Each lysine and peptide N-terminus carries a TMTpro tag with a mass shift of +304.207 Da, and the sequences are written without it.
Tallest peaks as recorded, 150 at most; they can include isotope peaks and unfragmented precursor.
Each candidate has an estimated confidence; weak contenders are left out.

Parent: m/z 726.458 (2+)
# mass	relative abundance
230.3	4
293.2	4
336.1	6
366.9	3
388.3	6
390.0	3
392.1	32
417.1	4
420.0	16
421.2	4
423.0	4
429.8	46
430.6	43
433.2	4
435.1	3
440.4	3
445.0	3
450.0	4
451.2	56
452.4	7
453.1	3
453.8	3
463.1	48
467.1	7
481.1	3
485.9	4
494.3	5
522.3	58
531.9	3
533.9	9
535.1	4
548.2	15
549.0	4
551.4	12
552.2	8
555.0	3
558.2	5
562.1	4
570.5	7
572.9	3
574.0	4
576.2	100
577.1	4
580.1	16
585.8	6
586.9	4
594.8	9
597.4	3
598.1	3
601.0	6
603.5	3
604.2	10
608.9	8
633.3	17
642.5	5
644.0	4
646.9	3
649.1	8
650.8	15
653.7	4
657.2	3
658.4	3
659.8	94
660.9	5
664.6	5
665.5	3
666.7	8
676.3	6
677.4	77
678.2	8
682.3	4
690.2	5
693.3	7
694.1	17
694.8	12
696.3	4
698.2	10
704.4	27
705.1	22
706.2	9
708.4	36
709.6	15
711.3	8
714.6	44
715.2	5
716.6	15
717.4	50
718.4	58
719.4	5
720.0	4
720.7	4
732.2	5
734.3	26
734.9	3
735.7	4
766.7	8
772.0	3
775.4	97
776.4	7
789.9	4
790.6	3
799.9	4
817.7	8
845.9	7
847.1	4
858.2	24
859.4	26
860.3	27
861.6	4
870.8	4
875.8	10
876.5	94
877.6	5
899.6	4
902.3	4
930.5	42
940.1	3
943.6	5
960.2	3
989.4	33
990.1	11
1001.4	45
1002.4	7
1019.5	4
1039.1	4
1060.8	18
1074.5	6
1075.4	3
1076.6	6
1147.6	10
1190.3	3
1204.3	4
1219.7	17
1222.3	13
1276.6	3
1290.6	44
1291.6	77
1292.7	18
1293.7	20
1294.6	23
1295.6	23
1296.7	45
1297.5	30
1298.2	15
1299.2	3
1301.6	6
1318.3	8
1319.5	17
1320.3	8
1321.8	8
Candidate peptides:
- SAITGPVAK	99%
PTMs: only the fixed ones
Molecular formula: C53[13C]14H116N12[15N]4O18
Calculated monoisotopic mass: 1450.9005 Da
Species: Homo sapiens
Neutral mass: 1450.901 Da
Peptide ends: one end was not made by the enzyme
Assigned peaks:
- b1, 392.1
- y1-H2O, 433.2
- a2, 435.1
- y1, 451.2
- y1 iso1, 452.4
- b2, 463.1
- y2, 522.3
- a3, 548.2
- b3-H2O, 558.2
- b3, 576.2
- b3 iso1, 577.1
- y3-NH3, 604.2
- b4, 677.4
- b4 iso1, 678.2
- prec-H2O++, 717.4
- y4, 718.4
- y4 iso1, 719.4
- b5, 734.3
- y5, 775.4
- y5 iso1, 776.4
- y6-NH3, 859.4
- y6, 876.5
- y6 iso1, 877.6
- b7, 930.5
- y7, 989.4
- b8, 1001.4
- b8 iso1, 1002.4

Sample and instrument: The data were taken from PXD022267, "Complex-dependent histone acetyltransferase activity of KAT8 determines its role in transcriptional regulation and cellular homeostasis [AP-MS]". Organism of origin: Homo sapiens. The sample: strain: THP-1; material: cells, anti-FLAG immunoprecipitate; treatment: anti-FLAG pull-down; mixed bait: parental, FLAG-KANSL2, FLAG-KANSL3, FLAG-KAT8. Peptides were produced with trypsin as the protease. The measurements used Orbitrap Fusion Lumos as the mass spectrometer and CID for fragmentation. Fragment masses are of low resolution, good to about 0.5 m/z.